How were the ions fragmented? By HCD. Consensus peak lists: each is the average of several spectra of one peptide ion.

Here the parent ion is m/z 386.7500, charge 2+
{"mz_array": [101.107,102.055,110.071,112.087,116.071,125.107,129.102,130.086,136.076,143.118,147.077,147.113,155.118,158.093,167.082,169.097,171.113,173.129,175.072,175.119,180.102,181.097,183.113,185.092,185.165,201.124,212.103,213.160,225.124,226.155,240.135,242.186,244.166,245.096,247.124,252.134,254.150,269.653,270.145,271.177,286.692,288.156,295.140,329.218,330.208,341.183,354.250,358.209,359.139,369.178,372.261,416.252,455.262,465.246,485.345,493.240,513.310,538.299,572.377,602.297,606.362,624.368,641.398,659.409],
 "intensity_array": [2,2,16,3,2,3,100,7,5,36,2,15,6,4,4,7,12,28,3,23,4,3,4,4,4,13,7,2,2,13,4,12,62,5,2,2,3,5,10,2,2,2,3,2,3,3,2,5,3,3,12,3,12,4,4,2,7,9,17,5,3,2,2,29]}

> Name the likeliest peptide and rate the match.
LSSLKPK
Certainty: almost certain

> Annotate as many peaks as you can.
101.107: imm(K), 129.102: y1-H2O, 130.086: y1-NH3, 147.113: y1, 173.129: a2, 183.113: b2-H2O, 201.124: b2, 226.155: y2-H2O, 244.166: y2, 270.145: b3-H2O, 286.692: y5++, 288.156: b3, 329.218: internal-SLK, 330.208: y6++, 354.250: y3-H2O, 372.261: y3, 416.252: internal-SSLK, 485.345: y4, 572.377: y5, 641.398: y6-H2O, 659.409: y6

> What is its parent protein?
5,10-methylenetetrahydrofolate reductase (metF, P0AEZ1), residues 48 to 54.